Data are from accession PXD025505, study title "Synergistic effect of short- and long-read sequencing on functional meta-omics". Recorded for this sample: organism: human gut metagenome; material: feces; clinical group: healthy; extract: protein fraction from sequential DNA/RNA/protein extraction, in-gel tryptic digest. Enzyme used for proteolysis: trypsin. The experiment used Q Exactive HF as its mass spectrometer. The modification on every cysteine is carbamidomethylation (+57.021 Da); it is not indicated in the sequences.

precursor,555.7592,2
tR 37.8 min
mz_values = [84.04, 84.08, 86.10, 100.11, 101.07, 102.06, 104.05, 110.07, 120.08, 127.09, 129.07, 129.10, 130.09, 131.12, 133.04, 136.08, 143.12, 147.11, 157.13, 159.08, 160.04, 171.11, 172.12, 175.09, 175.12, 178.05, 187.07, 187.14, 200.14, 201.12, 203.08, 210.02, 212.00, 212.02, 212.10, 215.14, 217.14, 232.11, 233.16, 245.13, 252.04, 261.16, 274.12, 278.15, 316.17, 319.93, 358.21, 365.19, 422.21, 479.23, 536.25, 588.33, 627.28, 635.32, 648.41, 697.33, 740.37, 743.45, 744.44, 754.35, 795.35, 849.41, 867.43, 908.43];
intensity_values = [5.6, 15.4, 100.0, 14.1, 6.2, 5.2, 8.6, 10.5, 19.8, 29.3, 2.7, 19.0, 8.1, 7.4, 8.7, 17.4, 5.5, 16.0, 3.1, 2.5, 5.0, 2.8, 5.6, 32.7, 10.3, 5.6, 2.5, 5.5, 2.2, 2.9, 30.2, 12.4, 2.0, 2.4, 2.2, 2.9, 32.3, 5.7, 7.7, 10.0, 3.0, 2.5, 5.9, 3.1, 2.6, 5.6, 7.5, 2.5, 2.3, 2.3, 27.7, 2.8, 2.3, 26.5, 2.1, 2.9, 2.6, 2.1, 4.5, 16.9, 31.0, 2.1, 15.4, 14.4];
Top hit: AMICVGGGSMK - near certain
Precursor error: +0.6 ppm
Share of listed intensity explained: 59%
Neutral mass: 1109.504 Da
Order taken from the database: A1-M2
Peak annotations:
* 147.11 = y1
* 278.15 = y2
* 365.19 = y3
* 422.21 = y4
* 479.23 = y5
* 536.25 = y6
* 635.32 = y7
* 795.35 = y8
* 908.43 = y9
* 203.08 = b2
* 316.17 = b3
* 129.10 = y1-18
* 130.09 = y1-17
* 175.09 = a2
* 217.14 = int(MI-28)
* 245.13 = int(MI)
* 274.12 = int(IC)
* 84.08 = immonium K-17
* 86.10 = immonium L/I
* 104.05 = immonium M
* 133.04 = immonium C(cam)